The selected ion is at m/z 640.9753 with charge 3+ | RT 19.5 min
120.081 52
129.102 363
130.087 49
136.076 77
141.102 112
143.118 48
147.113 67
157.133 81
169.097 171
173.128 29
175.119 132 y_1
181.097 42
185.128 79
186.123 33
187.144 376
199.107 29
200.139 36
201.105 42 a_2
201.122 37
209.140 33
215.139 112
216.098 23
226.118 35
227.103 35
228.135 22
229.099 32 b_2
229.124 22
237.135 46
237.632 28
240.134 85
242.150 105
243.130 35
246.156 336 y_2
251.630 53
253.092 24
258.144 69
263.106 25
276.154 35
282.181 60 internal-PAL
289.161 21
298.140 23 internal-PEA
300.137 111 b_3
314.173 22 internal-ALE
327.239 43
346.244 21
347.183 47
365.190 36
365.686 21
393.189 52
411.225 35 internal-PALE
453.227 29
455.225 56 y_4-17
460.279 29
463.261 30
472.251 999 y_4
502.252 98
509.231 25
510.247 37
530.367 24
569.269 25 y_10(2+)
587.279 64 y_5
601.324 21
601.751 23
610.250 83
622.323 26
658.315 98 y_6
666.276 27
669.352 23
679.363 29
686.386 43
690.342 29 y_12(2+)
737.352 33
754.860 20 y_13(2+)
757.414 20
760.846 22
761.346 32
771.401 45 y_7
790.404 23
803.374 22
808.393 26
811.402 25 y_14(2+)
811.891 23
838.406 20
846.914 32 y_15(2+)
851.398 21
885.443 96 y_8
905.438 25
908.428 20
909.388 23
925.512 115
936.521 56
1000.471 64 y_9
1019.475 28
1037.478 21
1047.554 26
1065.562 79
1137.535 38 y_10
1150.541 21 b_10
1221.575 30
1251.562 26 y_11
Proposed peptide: MPALEKNHDNLADPEAR, highly likely, 90%
PTMs: none | Elemental formula: C80H129N25O28S | Calculated monoisotopic mass: 1919.9160 Da | Precursor mass error: -6.2 ppm | Share of listed intensity explained: 38% | Bonds covered: 14 of 16 | Observed mass: 1919.904 Da | Specificity: one end was not made by the enzyme | Order not shown by the fragments: M1-P2, P14-E15

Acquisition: Experimental condition: organism: Alternaria alternata; material: resting conidia. Enzyme used for proteolysis: trypsin. Which instrument? Q Exactive.